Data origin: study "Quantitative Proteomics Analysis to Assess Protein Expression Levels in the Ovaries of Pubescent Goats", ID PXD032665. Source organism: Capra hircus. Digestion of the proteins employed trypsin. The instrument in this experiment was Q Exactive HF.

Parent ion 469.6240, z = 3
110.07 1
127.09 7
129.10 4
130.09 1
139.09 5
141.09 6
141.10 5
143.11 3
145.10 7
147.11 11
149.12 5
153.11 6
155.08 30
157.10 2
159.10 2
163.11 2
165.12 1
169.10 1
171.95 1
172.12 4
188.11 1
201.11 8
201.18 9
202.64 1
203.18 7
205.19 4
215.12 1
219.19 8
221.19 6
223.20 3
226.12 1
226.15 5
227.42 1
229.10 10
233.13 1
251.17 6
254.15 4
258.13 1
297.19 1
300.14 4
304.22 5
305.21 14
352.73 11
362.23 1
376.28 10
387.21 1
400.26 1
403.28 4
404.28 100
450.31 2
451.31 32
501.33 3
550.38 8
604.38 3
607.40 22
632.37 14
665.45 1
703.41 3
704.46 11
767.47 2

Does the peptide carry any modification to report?
Yes, it has an iTRAQ 8-plex tag on the N-terminus and an iTRAQ 8-plex tag on K8.

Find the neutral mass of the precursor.
With 1.00728 as the proton mass, (m/z − 1.00728) × 3 = 1405.850 Da.

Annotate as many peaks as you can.
127.09 internal-PG-CO | 129.10 internal-GV-CO | 141.10 internal-AP-CO | 155.08 internal-PG | 157.10 internal-GV | 169.10 internal-AP | 201.11 internal-PM-CO | 226.12 internal-APG | 229.10 internal-PM | 300.14 internal-PMA | 305.21 intact tag | 352.73 y4^2 | 376.28 a1 | 404.28 b1 | 451.31 y1 | 501.33 b2 | 550.38 y2 | 604.38 a3 | 607.40 y3 | 632.37 b3 | 703.41 b4 | 704.46 y4

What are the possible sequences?
[iTRAQ8plex]-VPMAPGVK[iTRAQ8plex] 99%